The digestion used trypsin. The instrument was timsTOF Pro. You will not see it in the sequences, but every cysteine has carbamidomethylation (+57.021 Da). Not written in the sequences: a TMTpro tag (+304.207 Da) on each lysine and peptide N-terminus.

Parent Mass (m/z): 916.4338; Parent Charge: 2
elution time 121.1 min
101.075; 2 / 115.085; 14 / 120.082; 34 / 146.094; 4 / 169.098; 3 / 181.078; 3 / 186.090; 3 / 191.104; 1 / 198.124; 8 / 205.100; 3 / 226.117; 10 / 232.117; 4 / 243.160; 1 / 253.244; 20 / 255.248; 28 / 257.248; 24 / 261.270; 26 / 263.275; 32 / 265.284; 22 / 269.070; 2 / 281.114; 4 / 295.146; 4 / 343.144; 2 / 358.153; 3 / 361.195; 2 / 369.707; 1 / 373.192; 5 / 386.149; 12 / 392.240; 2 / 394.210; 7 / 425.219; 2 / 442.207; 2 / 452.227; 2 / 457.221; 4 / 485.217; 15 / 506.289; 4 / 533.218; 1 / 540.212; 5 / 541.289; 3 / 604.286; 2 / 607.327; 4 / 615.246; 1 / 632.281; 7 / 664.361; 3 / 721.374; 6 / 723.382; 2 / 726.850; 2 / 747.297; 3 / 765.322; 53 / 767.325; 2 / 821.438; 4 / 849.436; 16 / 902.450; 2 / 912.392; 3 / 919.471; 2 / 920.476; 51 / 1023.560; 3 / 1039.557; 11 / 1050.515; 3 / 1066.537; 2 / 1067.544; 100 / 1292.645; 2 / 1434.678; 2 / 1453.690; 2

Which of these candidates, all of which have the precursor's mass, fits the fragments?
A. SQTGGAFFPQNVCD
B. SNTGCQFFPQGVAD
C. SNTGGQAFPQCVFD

Pick C, SNTGGQAFPQCVFD.

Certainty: 0.99
Assignments: 120.082 = F immonium; 198.124 = internal PQ-CO; 226.117 = internal PQ; 281.114 = y2; 386.149 = internal PQC; 392.240 = b1; 485.217 = internal PQCV; 506.289 = b2; 533.218 = internal FPQC; 540.212 = y4; 607.327 = b3; 632.281 = internal PQCVF; 664.361 = b4; 721.374 = b5; 765.322 = y6; 821.438 = a6; 849.436 = b6; 912.392 = y7; 920.476 = b7; 1050.515 = b8-NH3; 1067.544 = b8; 1292.645 = b10; 1434.678 = b11-H2O